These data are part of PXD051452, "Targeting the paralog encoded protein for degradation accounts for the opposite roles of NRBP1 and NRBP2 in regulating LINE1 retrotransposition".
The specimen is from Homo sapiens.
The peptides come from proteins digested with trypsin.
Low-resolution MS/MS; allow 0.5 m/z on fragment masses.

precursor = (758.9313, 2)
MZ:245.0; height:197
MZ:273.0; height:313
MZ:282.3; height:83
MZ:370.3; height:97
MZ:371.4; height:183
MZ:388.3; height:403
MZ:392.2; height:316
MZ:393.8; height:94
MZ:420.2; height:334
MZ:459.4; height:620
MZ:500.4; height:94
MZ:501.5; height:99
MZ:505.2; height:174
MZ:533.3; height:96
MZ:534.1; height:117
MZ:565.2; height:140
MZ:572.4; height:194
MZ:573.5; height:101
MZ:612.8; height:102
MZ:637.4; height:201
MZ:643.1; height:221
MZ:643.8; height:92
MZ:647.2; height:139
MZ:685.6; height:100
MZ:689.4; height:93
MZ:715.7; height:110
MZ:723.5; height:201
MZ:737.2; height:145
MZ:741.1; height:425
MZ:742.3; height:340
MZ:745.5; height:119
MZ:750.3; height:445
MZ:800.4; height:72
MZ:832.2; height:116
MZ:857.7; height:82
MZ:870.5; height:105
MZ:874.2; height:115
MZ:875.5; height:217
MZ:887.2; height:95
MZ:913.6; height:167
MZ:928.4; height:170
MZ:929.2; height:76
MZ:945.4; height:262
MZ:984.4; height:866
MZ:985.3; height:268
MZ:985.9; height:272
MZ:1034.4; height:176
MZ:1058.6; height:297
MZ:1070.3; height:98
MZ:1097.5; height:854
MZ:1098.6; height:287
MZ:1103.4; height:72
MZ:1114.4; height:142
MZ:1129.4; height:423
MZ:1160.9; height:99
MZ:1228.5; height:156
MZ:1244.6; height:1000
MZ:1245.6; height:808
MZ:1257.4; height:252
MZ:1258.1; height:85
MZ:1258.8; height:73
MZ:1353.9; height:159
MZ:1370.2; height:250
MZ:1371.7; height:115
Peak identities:
ion	m/z
y3 +QIK	388.3
y4 +A	459.4
y5 +L	572.4
y6 +A	643.1
y8 +NI	870.5
y9 +N	984.4
y10 +I	1097.5
y11 +F	1244.6
b2 +(+42.01)-MV	273.0
b3 +F	420.2
b4 +I	533.3
b5 +N	647.2
b7 +NI	874.2
b8 +A	945.4
b9 +L	1058.6
b10 +A	1129.4
b11 +Q	1257.4
b8-17	928.4
a2	245.0
a3	392.2
a4	505.2
b8-17 M+1	929.2
y9 M+1	985.3
y10 M+1	1098.6
y11 M+1	1245.6
Interpretation: (+42.01)-MVFINNIALAQIK
Est. probability: 80%